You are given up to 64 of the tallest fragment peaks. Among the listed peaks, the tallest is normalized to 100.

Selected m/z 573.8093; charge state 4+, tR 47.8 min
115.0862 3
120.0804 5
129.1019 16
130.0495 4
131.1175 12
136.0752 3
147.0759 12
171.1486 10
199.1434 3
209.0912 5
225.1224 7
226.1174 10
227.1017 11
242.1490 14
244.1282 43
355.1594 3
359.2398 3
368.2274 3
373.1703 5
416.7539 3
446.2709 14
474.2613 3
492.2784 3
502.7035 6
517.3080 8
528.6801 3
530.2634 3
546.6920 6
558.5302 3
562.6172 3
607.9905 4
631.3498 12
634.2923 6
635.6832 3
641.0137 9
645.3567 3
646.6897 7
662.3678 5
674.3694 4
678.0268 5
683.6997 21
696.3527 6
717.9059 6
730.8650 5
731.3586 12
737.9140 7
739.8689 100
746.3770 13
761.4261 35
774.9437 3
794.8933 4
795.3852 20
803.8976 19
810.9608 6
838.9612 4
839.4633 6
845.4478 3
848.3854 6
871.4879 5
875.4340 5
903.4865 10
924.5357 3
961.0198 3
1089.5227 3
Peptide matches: {"DKEEILM[Oxidation]LHNKLRGQVQPQ": "90%"}
Elemental formula: C98H166N30O31S; Backbone bonds with an ion: 7 of 18; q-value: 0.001; Taxon: Homo sapiens; Observed mass: 2291.208 Da
Peaks accounted for:
115.0862 3 unassigned
120.0804 5 unassigned
129.1019 16 unassigned
130.0495 4 y1-NH3
131.1175 12 unassigned
136.0752 3 unassigned
147.0759 12 y1
171.1486 10 unassigned
199.1434 3 unassigned
209.0912 5 unassigned
225.1224 7 unassigned
226.1174 10 b2-H2O
227.1017 11 b2-NH3
242.1490 14 unassigned
244.1282 43 b2
355.1594 3 b3-H2O
359.2398 3 unassigned
368.2274 3 unassigned
373.1703 5 b3
416.7539 3 unassigned
446.2709 14 unassigned
474.2613 3 unassigned
492.2784 3 unassigned
502.7035 6 unassigned
517.3080 8 unassigned
528.6801 3 unassigned
530.2634 3 unassigned
546.6920 6 unassigned
558.5302 3 unassigned
562.6172 3 unassigned
607.9905 4 b15^3+
631.3498 12 unassigned
634.2923 6 unassigned
635.6832 3 unassigned
641.0137 9 b16^3+
645.3567 3 unassigned
646.6897 7 unassigned
662.3678 5 unassigned
674.3694 4 unassigned
678.0268 5 unassigned
683.6997 21 b17^3+
696.3527 6 unassigned
717.9059 6 unassigned
730.8650 5 unassigned
731.3586 12 unassigned
737.9140 7 unassigned
739.8689 100 unassigned
746.3770 13 unassigned
761.4261 35 unassigned
774.9437 3 unassigned
794.8933 4 unassigned
795.3852 20 unassigned
803.8976 19 unassigned
810.9608 6 unassigned
838.9612 4 unassigned
839.4633 6 y14^2+
845.4478 3 unassigned
848.3854 6 unassigned
871.4879 5 unassigned
875.4340 5 unassigned
903.4865 10 unassigned
924.5357 3 unassigned
961.0198 3 b16^2+
1089.5227 3 unassigned
Probable second peptide in the scan: LQSFRQDVDNASLAR/3 at m/z 573.96, with b2 242.1490, y3 359.2398, y4 446.2709, y5 517.3080, y6 631.3498, y7 746.3770, y8 845.4478, b7 875.4340, b9 1089.5227

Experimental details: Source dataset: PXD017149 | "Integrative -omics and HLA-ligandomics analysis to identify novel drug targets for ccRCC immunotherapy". Organism(s): Homo sapiens. No digest: the peptides were measured without adding a protease. Spectra were recorded on LTQ Orbitrap using HCD fragmentation.